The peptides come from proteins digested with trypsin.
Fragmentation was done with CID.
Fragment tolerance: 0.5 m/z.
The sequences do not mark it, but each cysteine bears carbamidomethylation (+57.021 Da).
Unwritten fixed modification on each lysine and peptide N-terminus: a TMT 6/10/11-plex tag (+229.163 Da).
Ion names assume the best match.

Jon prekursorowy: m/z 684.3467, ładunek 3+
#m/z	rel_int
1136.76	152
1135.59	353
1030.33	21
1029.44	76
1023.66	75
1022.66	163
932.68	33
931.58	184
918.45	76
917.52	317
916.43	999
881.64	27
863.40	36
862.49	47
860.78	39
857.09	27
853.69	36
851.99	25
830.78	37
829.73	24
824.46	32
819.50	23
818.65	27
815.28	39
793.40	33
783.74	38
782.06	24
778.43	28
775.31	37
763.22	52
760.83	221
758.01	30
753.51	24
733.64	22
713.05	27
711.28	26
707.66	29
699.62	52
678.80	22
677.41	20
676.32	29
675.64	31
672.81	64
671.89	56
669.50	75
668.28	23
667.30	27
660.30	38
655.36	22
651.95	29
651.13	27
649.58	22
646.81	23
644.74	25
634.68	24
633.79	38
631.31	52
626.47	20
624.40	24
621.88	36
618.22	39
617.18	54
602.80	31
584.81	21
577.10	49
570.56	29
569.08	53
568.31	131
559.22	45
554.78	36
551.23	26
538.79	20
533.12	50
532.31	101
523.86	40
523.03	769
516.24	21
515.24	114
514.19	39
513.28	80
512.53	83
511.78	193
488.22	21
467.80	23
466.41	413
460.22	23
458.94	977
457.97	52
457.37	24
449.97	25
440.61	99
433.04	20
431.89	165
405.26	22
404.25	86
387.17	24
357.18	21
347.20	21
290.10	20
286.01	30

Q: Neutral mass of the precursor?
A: 2050.018 Da, i.e. (m/z − 1.00728) × 3.

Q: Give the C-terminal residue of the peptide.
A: The residue is arginine (R).

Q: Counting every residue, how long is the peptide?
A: Length: 16 residues.

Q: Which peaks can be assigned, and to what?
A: y2 (290.10); y3 (347.20); y4 (404.25); y5 (532.31); y6 (631.31); y9 (916.43); y9²⁺ (458.94); y10 (1029.44); b5 (862.49); b5²⁺ (431.89); b6 (1022.66); b6²⁺ (511.78); b7 (1135.59); b11²⁺ (760.83); y10²⁺ or y5-NH3 (515.24); b7²⁺ or b3-NH3 (568.31); y4 isotope (405.26); y9 isotope (917.52); b6 isotope (1023.66); y10 isotope (1030.33); b7 isotope (1136.76)

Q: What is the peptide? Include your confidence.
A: {"LELNYCIPMGVQGGDR": 0.99}